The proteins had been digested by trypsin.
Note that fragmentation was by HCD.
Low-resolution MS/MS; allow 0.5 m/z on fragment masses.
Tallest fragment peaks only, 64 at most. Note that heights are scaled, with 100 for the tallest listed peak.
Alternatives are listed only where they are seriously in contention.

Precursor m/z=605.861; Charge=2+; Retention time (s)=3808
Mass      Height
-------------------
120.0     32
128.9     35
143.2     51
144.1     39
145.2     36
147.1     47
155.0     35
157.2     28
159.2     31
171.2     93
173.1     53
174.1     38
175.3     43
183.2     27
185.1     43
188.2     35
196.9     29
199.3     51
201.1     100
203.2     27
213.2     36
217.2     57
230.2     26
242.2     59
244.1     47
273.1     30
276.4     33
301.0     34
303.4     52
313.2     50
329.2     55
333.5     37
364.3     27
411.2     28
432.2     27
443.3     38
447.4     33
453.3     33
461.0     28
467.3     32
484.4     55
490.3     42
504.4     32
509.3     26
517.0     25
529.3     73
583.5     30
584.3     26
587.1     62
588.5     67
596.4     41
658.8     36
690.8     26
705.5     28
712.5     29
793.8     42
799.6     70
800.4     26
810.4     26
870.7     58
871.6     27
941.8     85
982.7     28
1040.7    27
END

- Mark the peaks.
  m/z 175.3: y(1)+
m/z 484.4: y(4)+
m/z 583.5: y(5)+
m/z 712.5: y(6)+
m/z 799.6: y(7)+
m/z 870.7: y(8)+
m/z 941.8: y(9)+
m/z 1040.7: y(10)+
m/z 171.2: b(2)+
m/z 157.2: y(1)-H2O+
m/z 143.2: a(2)+
m/z 871.6: y(8)+ M+1

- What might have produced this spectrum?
  AVVAASEVPVLR
Confidence: confident, 99%